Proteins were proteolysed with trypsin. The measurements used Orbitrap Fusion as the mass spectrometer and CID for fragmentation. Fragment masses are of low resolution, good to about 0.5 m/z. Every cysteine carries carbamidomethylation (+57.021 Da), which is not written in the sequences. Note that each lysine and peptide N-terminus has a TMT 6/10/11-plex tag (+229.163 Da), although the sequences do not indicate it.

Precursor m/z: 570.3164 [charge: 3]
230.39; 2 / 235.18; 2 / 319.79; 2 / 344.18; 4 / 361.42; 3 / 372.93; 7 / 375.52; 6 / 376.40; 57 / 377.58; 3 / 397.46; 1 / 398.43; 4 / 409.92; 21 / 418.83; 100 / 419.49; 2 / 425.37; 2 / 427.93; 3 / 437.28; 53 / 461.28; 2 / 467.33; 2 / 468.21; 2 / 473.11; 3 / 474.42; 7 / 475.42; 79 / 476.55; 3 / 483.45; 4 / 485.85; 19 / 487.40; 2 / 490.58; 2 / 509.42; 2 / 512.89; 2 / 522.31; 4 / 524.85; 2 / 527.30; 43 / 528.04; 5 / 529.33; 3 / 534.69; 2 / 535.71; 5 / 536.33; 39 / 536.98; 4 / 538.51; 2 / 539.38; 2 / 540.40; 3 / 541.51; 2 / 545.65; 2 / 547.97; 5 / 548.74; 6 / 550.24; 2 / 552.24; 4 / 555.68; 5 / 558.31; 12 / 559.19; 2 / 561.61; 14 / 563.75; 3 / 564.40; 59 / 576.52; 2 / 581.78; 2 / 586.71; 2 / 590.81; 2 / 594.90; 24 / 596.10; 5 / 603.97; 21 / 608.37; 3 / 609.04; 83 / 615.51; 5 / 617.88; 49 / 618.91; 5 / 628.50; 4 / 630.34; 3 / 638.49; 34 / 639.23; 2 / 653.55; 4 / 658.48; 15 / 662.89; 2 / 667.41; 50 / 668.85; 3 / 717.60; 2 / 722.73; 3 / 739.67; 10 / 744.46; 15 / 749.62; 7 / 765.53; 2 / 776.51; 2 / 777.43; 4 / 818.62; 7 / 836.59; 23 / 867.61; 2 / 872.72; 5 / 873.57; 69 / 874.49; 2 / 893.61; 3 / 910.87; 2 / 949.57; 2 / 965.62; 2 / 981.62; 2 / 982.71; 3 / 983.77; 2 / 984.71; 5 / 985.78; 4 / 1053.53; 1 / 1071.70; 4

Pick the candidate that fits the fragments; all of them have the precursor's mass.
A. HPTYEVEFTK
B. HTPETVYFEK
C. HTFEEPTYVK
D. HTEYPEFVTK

Candidate C. Matched fragment ions of the b and y series: 4 for A, 5 for B, 21 for C and 6 for D.

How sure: high
Peak identities: 376.40 y_1 | 377.58 y_1 M+1 | 409.92 y_5-H2O²⁺ | 418.83 y_5²⁺ | 437.28 b_5²⁺ | 475.42 y_2 | 476.55 y_2 M+1 | 483.45 y_6²⁺ | 485.85 b_6²⁺ | 527.30 b_7-H2O²⁺ | 536.33 b_7²⁺ | 547.97 y_7²⁺ | 564.40 prec-H2O³⁺ | 609.04 b_8-H2O²⁺ | 615.51 b_3 | 617.88 b_8²⁺ | 638.49 y_3 | 658.48 b_9-H2O²⁺ | 667.41 b_9²⁺ | 739.67 y_4 | 744.46 b_4 | 836.59 y_5 | 873.57 b_5 | 874.49 b_5 M+1 | 965.62 y_6 | 1071.70 b_7